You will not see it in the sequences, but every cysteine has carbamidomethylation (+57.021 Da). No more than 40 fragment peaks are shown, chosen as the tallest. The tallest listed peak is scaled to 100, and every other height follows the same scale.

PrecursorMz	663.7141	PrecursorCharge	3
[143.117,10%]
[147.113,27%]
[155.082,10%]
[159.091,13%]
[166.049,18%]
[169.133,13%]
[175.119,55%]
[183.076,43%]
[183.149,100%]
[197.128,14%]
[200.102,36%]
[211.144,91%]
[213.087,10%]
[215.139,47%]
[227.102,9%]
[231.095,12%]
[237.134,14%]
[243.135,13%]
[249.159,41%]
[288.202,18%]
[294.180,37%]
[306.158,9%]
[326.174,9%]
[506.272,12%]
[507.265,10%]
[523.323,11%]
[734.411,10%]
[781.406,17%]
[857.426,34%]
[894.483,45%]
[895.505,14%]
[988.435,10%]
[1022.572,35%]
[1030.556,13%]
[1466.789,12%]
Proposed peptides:
1. AQPLITETLKLEETKFK: 0.99
Molecular formula: C91H153N21O28
Error: +0.5 ppm
Matched intensity: 32%
Cleavages seen: 8 of 16
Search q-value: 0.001
Neutral mass: 1988.120 Da
Residues the ladder does not order: A1-Q2, P3-I5, T6-L9, T14-K15
Peak annotations: 147.113 y1 | 294.180 y2 | 781.406 y6 | 894.483 y7 | 1022.572 y8 | 895.505 y15++ | 200.102 b2 | 523.323 b5 | 1466.789 b13 | 183.076 b2-NH3

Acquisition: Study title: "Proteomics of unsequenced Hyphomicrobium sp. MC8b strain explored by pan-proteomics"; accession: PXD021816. The sample was taken from Hyphomicrobium sp. MC8b. Sample details: strain: MC8b; material: cells; medium: mineral minimal medium; time: exponential phase; genome: PRJEB40967. Protein cleavage by trypsin. What were the spectra measured on? Q Exactive HF.